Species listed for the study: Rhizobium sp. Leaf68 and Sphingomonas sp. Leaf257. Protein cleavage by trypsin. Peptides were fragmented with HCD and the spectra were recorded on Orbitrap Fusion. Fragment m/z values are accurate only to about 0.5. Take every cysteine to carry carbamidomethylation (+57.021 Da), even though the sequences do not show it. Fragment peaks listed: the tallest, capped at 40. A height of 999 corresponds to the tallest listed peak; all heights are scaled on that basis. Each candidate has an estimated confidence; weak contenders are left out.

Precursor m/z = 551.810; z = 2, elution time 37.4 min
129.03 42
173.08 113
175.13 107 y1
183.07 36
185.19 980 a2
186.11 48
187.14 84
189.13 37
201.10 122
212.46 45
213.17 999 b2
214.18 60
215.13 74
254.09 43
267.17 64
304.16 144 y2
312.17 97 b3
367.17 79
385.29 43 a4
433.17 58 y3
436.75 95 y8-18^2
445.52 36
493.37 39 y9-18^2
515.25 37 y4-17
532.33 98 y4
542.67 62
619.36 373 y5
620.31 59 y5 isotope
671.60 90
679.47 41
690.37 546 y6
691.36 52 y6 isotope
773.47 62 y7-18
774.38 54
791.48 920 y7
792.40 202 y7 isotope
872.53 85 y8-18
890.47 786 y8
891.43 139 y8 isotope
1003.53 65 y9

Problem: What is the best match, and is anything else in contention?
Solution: VLVTASVEER, 0.99

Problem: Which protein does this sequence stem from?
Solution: Ribonuclease PH (rph, A0A147I6G7, Sphingomonas sanguinis), residues 37 to 46 (shared; other genes: 1).